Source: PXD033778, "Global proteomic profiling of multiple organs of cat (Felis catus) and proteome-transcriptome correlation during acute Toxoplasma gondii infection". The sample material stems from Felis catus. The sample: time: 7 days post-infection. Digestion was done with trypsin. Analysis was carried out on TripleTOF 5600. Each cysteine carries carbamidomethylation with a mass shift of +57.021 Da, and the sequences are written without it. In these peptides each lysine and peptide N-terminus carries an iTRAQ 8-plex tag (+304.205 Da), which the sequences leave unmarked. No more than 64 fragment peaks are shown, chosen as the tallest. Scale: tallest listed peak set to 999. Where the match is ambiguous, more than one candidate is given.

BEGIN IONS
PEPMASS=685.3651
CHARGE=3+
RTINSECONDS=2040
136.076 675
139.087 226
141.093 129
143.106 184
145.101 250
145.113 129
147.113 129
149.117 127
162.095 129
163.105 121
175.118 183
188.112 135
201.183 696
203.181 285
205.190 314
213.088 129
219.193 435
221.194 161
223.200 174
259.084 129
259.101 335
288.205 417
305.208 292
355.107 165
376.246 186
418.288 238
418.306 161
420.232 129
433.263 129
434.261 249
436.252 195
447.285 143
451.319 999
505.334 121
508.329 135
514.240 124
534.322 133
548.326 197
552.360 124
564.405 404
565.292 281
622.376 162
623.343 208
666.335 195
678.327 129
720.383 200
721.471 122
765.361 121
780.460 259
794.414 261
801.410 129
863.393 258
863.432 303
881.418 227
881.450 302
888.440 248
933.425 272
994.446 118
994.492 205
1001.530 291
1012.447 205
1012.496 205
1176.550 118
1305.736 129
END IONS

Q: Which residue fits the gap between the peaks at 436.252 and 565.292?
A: A residue mass of 129.043, that of glutamate (E), matches the observed gap of 129.040.

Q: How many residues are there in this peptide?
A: It has 12 residues.

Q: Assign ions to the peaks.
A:
  451.319 y1 +K
  564.405 y2 +L
  436.252 b1 +M
  565.292 b2 +E
  666.335 b3 +T
  794.414 b4 +Q
  881.450 b5 +S
  801.410 y11-NH3++
  863.432 b5-H2O
  994.446 b6-H2O
  136.076 Y immonium

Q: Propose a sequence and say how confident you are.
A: METQSMYVSELK - high

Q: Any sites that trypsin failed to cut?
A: No, none.

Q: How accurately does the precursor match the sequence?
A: We calculate m/z 685.3635, so the error is +2.4 ppm.

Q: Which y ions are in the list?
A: y1 and y2.